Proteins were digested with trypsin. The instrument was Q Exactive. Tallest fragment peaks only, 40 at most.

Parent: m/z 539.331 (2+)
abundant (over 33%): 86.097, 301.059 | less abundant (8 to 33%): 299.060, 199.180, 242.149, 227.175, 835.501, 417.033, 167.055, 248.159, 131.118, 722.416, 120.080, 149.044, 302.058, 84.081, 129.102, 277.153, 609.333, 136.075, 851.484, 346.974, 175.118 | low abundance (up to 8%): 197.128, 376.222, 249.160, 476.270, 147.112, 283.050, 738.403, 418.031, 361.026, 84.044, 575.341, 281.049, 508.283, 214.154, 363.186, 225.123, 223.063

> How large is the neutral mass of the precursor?
1076.647 Da = 2 × (m/z − 1.00728).

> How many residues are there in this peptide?
Residue count: 9.

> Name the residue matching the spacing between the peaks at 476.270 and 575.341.
Observed difference: 99.071. Matching residue: valine (V). Residue mass: 99.068.

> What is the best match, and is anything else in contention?
- ILLYVIDTK	99%

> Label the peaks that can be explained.
147.112 y1, 248.159 y2, 363.186 y3, 476.270 y4, 575.341 y5, 738.403 y6, 851.484 y7, 227.175 b2, 129.102 y1-H2O, 199.180 a2, 376.222 internal-LYV, 84.081 imm. K-NH3, 86.097 imm. L/I, 136.075 imm. Y
Likely co-fragmented peptide: LQILTGYLR, 2+, precursor 538.83. Ions: 175.118 y1, 242.149 b2, 508.283 y4, 609.333 y5, 722.416 y6, 835.501 y7